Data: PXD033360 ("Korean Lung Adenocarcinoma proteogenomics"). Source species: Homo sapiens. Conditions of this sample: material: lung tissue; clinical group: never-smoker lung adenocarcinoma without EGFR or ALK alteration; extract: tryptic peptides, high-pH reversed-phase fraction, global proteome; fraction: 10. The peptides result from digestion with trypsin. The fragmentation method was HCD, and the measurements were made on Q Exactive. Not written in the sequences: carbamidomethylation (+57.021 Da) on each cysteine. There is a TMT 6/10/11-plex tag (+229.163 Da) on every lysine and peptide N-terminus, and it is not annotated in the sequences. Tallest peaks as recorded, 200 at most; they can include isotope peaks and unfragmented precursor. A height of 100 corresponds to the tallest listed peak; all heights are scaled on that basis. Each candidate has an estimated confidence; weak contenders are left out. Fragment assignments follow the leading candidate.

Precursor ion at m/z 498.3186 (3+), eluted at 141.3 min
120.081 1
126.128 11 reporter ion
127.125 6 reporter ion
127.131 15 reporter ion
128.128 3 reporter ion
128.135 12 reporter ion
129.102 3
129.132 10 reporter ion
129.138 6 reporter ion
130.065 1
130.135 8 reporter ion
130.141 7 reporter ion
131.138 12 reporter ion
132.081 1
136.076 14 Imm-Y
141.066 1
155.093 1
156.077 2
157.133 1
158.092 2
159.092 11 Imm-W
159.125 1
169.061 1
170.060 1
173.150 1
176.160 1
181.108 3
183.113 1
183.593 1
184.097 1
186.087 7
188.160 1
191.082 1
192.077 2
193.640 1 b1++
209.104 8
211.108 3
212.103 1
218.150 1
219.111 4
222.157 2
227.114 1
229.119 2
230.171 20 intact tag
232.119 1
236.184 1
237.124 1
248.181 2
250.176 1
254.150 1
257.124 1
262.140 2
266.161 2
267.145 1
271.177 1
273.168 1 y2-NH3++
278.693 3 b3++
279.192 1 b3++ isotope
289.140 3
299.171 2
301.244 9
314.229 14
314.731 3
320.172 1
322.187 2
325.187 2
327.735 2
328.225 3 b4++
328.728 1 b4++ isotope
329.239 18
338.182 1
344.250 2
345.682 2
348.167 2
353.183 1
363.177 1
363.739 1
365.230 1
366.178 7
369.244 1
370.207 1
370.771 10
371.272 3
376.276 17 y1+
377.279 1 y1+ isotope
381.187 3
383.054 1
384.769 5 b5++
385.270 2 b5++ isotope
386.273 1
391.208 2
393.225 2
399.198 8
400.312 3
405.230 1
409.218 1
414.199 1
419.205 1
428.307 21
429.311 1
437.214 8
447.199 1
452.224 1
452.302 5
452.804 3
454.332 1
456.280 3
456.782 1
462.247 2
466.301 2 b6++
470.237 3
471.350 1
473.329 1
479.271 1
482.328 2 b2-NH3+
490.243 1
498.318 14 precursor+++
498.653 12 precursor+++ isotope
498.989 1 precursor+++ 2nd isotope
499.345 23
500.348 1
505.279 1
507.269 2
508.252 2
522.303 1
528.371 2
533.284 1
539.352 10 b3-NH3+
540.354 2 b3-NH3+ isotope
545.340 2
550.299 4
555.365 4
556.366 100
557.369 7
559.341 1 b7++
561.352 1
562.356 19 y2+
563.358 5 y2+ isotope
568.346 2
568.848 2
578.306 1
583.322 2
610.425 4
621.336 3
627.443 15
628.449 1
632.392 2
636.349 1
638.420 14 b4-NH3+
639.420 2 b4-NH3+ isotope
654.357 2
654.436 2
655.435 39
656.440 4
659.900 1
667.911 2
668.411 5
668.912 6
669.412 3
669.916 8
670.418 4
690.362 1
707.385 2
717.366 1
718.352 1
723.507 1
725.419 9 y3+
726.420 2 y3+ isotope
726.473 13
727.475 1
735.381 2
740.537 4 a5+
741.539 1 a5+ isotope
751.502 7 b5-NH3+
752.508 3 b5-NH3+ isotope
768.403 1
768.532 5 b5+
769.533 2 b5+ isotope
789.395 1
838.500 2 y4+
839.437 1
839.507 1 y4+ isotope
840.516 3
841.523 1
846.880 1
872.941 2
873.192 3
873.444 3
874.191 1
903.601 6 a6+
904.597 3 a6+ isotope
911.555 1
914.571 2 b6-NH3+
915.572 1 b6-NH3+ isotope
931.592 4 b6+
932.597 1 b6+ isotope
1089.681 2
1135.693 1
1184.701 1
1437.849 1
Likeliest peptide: RLGVLYWK
Est. probability: 99%
Lower-ranked matches: none
Elemental formula: C67[13C]8H119N15[15N]2O14 | Calculated mass: 1491.9331 Da | Matched intensity: 36% | Cleavages seen: 6 of 7 | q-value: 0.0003 | Source protein: Acireductone dioxygenase (ADI1, Q9BV57) | Residues: 33-40 | Organism: Homo sapiens | Order taken from the database: L2-G3